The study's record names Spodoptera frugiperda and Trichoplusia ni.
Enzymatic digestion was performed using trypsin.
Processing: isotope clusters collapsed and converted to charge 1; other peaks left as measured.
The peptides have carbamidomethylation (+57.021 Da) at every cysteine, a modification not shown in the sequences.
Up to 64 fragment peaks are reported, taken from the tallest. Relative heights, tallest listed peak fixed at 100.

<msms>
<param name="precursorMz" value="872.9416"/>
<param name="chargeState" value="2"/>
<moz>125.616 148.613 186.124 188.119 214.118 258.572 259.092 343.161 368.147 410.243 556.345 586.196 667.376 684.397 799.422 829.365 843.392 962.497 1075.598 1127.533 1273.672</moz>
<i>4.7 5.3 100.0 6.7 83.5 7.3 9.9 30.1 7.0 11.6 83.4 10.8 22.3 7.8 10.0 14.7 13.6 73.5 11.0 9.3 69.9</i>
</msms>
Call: NVEEPTIYDQPGAALK - almost certain
Mods: none
Monoisotopic mass: 1743.8679 Da
Precursor mass error: +0.4 ppm
Bonds covered: 8 of 15
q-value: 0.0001
Protein match: Uncharacterized protein LOC113496580 isoform X1 (LOC113496580, A0A7E5VTH2)
Location: 517-532
Organism: Trichoplusia ni
Stretches of unproven order: N1-V2, P5-T6, P11-K16
Annotated peaks: 186.12 a2 | 214.12 b2 | 259.09 internal-EE | 343.16 b3 | 556.35 y6 | 667.38 y7-NH3 | 684.40 y7 | 799.42 y8 | 962.50 y9 | 1075.60 y10 | 1273.67 y12